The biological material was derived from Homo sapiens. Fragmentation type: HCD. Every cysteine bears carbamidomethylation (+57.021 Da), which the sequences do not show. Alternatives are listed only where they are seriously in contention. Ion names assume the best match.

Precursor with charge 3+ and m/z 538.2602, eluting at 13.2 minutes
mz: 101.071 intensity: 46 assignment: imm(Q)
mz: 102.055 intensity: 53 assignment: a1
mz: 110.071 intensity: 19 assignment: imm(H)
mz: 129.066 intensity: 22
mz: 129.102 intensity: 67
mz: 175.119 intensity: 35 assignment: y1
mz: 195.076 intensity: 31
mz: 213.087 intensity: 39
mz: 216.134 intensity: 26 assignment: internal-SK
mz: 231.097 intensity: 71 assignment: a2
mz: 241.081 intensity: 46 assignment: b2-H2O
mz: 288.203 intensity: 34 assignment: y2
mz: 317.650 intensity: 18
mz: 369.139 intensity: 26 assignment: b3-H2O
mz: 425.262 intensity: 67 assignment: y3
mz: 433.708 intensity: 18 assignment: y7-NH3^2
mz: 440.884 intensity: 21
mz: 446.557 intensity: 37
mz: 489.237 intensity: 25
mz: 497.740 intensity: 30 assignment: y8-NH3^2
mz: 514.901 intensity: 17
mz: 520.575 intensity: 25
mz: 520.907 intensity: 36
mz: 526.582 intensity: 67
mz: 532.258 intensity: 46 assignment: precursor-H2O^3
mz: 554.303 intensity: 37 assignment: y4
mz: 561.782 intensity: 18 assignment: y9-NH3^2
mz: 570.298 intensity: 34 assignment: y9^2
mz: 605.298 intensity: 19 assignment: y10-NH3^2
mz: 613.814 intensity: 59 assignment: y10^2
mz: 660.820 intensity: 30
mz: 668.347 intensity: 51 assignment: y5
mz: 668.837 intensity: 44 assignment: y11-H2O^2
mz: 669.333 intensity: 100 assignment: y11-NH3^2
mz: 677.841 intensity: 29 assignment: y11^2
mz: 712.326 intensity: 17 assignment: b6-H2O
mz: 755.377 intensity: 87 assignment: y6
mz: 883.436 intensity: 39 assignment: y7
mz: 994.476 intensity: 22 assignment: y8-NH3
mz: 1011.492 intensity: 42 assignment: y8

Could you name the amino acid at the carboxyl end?
Arginine (R).

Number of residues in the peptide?
13 residues long.

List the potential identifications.
- EEQSKQQSNEHLR (0.99)

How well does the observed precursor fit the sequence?
Theory gives m/z 538.2606; the error is then -0.8 ppm.

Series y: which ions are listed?
y1, y2, y3, y4, y5, y6, y7, y8, y9, y10 and y11.

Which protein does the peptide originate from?
Alpha-actinin-4 (ACTN4, O43707), residues 639 to 651.